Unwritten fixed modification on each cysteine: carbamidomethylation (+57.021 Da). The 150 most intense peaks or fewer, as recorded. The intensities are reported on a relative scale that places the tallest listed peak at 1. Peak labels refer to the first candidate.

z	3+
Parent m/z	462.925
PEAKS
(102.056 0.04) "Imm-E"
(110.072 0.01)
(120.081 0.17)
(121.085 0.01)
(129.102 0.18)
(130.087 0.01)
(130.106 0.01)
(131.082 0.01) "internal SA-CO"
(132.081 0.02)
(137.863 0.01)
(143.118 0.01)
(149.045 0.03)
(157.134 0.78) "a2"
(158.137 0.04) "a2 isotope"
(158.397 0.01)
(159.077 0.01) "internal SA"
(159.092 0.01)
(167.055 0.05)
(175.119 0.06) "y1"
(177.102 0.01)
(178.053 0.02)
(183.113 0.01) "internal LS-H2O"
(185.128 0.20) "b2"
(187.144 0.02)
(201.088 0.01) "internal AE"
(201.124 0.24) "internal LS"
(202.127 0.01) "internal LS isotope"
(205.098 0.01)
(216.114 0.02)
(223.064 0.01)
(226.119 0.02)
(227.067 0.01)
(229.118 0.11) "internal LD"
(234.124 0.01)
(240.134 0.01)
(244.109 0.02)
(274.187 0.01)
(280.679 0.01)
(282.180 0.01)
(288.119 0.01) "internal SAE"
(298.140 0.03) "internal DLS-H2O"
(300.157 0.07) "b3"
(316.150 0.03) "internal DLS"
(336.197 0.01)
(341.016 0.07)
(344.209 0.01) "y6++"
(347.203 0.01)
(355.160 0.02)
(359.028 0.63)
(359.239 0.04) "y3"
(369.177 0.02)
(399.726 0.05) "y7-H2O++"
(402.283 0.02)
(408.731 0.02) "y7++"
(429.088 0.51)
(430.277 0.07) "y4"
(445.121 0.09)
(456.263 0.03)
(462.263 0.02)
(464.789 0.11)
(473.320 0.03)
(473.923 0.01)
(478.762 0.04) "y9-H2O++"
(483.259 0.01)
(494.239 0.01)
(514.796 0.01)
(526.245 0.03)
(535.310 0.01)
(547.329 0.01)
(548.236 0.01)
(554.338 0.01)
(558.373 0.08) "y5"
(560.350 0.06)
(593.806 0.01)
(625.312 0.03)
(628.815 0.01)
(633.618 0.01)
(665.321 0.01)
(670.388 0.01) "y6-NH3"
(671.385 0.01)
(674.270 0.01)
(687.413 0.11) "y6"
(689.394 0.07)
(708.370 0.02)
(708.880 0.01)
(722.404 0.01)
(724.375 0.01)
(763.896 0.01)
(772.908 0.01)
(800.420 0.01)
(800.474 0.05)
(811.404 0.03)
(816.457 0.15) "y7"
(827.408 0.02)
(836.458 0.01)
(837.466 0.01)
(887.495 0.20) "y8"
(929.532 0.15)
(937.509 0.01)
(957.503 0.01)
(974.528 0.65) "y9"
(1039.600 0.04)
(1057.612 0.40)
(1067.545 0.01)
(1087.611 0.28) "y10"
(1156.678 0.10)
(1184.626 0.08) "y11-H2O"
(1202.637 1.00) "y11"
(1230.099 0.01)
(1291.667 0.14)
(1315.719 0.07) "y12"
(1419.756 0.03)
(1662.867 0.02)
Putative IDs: {"ALDLSAEEKAAIR": "99%"}
Chemical formula: C59H103N17O21
Monoisotopic mass: 1385.7514 Da
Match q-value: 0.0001
Protein: Ribosome-binding ATPase YchF (ychF, P0ABU3)
Protein positions: 180-192
Residues the ladder does not order: A11-I12

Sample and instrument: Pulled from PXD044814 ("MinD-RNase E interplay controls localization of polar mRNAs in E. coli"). The sample was prepared from Escherichia coli. Minicells purified and lysed; anti-GFP pull-down of MS2-GFP-bound mRNA-protein complexes; on-bead trypsin digestion, C18 stage tips; nano-UPLC (Easy-nLC1000) 240-min gradient on Q Exactive Plus, HCD; MaxQuant/Perseus analysis. The sample: strain: chi1488 (minicell-producing); material: minicells (cell poles); extract: anti-GFP pull-down of MS2-GFP-bound RNA, on-bead tryptic digest. Digestion was done with trypsin. For these measurements the instrument was Q Exactive Plus. Peaks come from MaxQuant's processed lists, in which most multiply charged fragments are given as 1+.